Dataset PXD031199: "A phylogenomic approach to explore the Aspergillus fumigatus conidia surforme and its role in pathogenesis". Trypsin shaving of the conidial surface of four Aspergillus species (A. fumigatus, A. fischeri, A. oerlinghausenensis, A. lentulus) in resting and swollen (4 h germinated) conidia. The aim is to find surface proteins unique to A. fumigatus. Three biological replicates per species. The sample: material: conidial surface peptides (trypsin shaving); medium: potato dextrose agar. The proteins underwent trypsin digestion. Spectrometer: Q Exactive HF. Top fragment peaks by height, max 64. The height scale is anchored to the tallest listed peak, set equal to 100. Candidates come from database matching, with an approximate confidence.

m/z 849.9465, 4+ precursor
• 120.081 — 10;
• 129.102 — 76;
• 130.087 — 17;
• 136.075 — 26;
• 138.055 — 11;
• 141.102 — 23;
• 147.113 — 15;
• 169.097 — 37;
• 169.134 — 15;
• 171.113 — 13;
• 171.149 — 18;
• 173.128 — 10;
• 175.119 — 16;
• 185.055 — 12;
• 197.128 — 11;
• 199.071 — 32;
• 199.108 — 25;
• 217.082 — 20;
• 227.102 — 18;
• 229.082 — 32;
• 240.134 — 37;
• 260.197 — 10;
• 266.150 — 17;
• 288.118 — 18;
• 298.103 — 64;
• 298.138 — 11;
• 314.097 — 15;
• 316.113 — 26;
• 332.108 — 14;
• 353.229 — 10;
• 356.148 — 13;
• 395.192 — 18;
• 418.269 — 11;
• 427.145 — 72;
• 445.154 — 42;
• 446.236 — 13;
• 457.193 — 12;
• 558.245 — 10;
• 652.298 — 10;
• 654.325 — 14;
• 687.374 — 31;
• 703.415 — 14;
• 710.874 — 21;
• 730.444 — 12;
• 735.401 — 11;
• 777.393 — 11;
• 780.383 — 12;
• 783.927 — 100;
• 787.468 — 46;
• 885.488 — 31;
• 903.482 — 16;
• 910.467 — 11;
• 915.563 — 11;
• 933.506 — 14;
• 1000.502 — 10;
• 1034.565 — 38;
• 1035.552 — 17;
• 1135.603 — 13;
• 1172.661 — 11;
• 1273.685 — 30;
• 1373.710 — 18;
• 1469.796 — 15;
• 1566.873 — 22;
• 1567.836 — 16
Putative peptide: [+42.0106]-ADSELPVRPKPEETPAAPPAEGAEKGPSKSALK
Conf.: 0.99
Modified residues: acetylation on the N-terminus
Elemental formula: C148H242N40O51
Calculated monoisotopic mass: 3395.7573 Da
Precursor error: -0.1 ppm
Matched intensity: 69%
Bond coverage: 16 of 32
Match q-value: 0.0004
Source protein: Aspartate--tRNA ligase, cytoplasmic (AFUA_2G02590, Q4WI99)
Protein positions: 2-34
Neutral mass: 3395.757 Da
Stretches of unproven order: A1-D2, P6-R8, P9-K10, P11-T14, P15-A17, P19-E21, G22-E24, P27-K29, S30-A31
Interpreted peaks: y(1) (147.113), y(2) (260.197), y(4) (418.269), y(7) (730.444), y(8) (787.468), y(9) (915.563), y(12) (1172.661), y(15) (1469.796), y(15)^2 (735.401), y(16)^2 (783.927), y(19)^2 (903.482), b(2) (229.082), b(3) (316.113), b(4) (445.154), b(5) (558.245), b(8) (910.467), b(10) (1135.603), y(1)-18 (129.102), y(1)-17 (130.087), b(3)-18 (298.103), b(4)-18 (427.145), a(3) (288.118), internal PA-28 (141.102), internal PA (169.097), internal PV-28 (169.134), internal TP-28 (171.113), internal PV (197.128), internal SE-18 (199.071), internal TP (199.108), internal SE (217.082), internal PE (227.102), internal PAA (240.134), internal APP (266.150), internal PAE (298.138), internal DSE-18 (314.097), internal DSE (332.108), internal PVR (353.229), internal PPAE (395.192), internal PEET (457.193)